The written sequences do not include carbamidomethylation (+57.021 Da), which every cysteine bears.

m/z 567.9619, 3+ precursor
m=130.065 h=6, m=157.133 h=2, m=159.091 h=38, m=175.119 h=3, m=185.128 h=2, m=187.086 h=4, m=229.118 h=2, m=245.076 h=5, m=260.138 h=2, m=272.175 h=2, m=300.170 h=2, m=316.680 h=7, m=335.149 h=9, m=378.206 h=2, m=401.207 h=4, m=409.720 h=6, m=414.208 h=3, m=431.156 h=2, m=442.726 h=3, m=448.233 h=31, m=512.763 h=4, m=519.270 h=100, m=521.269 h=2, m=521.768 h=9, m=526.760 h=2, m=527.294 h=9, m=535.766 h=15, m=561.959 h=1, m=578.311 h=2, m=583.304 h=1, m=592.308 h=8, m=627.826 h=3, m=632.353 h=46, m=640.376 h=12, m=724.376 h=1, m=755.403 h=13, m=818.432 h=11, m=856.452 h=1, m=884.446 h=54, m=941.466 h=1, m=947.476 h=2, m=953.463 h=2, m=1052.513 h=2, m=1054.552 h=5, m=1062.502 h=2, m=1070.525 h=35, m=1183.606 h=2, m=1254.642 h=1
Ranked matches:
1) RQELLDEWLALCR (prob. 0.99)
Mods: only the fixed ones | Formula: C74H120N22O22S | Mass error: -1.7 ppm | Matched intensity: 92% | Backbone bonds with an ion: 10 of 12
Fragment annotation:
ion	m/z
y1	175.119
y2	335.149
y3	448.233
y4	519.270
y4++	260.138
y5	632.353
y5++	316.680
y6	818.432
y6++	409.720
y7	947.476
y8	1062.502
b3	414.208
b4	527.294
b5	640.376
b6	755.403
b6++	378.206
b7	884.446
b7++	442.726
b8	1070.525
b8++	535.766
b9	1183.606
b9++	592.308
b10	1254.642
b10++	627.826
y6-NH3++	401.207
b8-H2O	1052.513
b8-H2O++	526.760
b9-H2O++	583.304
a7	856.452
prec-H2O+++	561.959
internal LA-CO	157.133
internal LA	185.128
internal LD	229.118
internal DE	245.076
internal WL-CO	272.175
internal WL	300.170
internal DEW	431.156
imm. W	159.091

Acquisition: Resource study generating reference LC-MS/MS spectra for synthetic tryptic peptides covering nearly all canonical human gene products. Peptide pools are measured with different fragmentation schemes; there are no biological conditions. Recorded for this sample: run type: standard. Dissociation method: HCD. Sample: chemically synthesised peptides.